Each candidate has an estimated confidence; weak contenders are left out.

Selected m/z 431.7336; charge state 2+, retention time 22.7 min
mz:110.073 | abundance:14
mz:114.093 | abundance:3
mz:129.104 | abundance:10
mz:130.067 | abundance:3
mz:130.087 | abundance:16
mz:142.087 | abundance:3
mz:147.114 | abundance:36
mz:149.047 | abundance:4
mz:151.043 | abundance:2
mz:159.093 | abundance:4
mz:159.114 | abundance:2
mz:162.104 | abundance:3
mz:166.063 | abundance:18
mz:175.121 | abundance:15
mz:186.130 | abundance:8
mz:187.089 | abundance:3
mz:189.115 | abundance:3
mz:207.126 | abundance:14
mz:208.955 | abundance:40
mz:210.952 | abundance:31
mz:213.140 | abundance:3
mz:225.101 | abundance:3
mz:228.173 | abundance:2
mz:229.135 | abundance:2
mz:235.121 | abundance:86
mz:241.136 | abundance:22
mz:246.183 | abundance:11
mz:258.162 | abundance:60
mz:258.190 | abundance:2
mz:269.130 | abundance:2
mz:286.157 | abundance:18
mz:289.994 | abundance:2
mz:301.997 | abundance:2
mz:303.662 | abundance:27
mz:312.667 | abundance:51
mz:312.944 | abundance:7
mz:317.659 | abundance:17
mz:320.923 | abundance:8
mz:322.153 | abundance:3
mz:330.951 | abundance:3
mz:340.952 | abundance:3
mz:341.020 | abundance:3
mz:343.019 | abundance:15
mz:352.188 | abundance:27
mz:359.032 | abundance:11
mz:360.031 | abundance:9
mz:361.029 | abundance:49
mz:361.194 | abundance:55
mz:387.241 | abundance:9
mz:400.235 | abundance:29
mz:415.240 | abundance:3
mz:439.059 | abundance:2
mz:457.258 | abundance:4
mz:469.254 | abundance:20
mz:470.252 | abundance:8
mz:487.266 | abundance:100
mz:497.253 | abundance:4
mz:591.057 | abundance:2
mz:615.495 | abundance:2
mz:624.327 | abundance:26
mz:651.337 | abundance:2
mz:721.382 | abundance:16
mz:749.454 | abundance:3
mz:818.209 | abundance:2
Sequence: (ac)-VPHSPQR 98%
Theoretical neutral mass: 861.4457 Da; Mass error: +8.0 ppm; Backbone bonds with an ion: 5 of 6; Protein: 3-hydroxyanthranilate 3,4-dioxygenase (HAAO, P46952); Position in protein: 89-95; Taxon: Homo sapiens; Measured neutral mass: 861.453 Da
What each peak is:
| m/z | ion |
|---|---|
| 487.266 | y4 |
| 235.121 | int. PH |
| 361.194 | y6 2+ |
| 312.667 | y5 2+ |
| 400.235 | y3 |
| 303.662 | y5-H2O 2+ |
| 352.188 | y6-H2O 2+ |
| 624.327 | y5 |
| 469.254 | y4-H2O |
| 286.157 | y2-NH3 |
| 721.382 | y6 |
| 175.121 | y1 |
| 110.073 | imm H |
| 207.126 | int. PH-CO |
| 142.087 | b1 |
| 225.101 | int. HS |
| 114.093 | a1 |
| 322.153 | int. PHS |

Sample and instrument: The origin of the sample is Homo sapiens. The peptides result from digestion with trypsin. Fragmentation was carried out by HCD.